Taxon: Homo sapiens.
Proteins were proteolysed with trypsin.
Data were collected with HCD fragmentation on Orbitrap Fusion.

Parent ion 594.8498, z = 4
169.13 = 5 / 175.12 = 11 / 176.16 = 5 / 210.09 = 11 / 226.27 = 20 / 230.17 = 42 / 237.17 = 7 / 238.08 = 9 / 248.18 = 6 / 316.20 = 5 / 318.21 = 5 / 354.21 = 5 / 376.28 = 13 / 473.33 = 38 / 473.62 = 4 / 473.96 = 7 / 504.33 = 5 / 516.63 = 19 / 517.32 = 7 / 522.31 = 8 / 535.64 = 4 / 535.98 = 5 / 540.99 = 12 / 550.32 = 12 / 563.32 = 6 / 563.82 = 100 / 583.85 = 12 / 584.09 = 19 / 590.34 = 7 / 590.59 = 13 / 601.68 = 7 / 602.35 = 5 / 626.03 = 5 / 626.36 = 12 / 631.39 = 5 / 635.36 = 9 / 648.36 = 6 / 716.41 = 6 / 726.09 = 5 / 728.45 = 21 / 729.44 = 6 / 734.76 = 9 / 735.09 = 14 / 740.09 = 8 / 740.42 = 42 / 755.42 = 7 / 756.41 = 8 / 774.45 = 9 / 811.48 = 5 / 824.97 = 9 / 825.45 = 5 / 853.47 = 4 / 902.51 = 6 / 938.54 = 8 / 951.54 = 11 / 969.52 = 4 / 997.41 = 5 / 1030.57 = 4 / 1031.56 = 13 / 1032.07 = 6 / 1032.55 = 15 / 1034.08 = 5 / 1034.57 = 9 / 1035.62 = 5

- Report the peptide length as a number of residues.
  13 residues long.

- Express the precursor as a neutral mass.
  2375.370 Da. Working: subtract the proton mass 1.00728 from the m/z, then multiply by 4.

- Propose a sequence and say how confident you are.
  #1 (tmt)-EESK(tmt)K(tmt)EETPGTPK(tmt) (high)

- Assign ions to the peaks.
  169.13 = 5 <n/a> / 175.12 = 11 <n/a> / 176.16 = 5 <n/a> / 210.09 = 11 <n/a> / 226.27 = 20 <n/a> / 230.17 = 42 <cleaved tag> / 237.17 = 7 <y2++> / 238.08 = 9 <n/a> / 248.18 = 6 <n/a> / 316.20 = 5 <y4++> / 318.21 = 5 <n/a> / 354.21 = 5 <n/a> / 376.28 = 13 <y1+> / 473.33 = 38 <y2+> / 473.62 = 4 <b6+++> / 473.96 = 7 <b6+++ isotope> / 504.33 = 5 <n/a> / 516.63 = 19 <b7+++> / 517.32 = 7 <n/a> / 522.31 = 8 <n/a> / 535.64 = 4 <n/a> / 535.98 = 5 <n/a> / 540.99 = 12 <n/a> / 550.32 = 12 <b8+++> / 563.32 = 6 <n/a> / 563.82 = 100 <n/a> / 583.85 = 12 <n/a> / 584.09 = 19 <n/a> / 590.34 = 7 <parent-H2O++++> / 590.59 = 13 <parent-NH3++++> / 601.68 = 7 <b10+++> / 602.35 = 5 <n/a> / 626.03 = 5 <n/a> / 626.36 = 12 <n/a> / 631.39 = 5 <y4+> / 635.36 = 9 <b11+++> / 648.36 = 6 <n/a> / 716.41 = 6 <n/a> / 726.09 = 5 <n/a> / 728.45 = 21 <y5+> / 729.44 = 6 <n/a> / 734.76 = 9 <n/a> / 735.09 = 14 <n/a> / 740.09 = 8 <n/a> / 740.42 = 42 <n/a> / 755.42 = 7 <n/a> / 756.41 = 8 <n/a> / 774.45 = 9 <b7++> / 811.48 = 5 <y6-H2O+> / 824.97 = 9 <b8++> / 825.45 = 5 <n/a> / 853.47 = 4 <n/a> / 902.51 = 6 <n/a> / 938.54 = 8 <n/a> / 951.54 = 11 <n/a> / 969.52 = 4 <n/a> / 997.41 = 5 <n/a> / 1030.57 = 4 <n/a> / 1031.56 = 13 <n/a> / 1032.07 = 6 <n/a> / 1032.55 = 15 <n/a> / 1034.08 = 5 <n/a> / 1034.57 = 9 <n/a> / 1035.62 = 5 <n/a>

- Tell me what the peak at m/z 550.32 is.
  That peak, m/z 550.32, is b8+++: the first 8 residues (EESKKEET), charge 3+.

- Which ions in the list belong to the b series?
  b6, b7, b8, b10 and b11.

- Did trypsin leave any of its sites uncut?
  The chain stayed uncut after K4 and K5, which makes 2.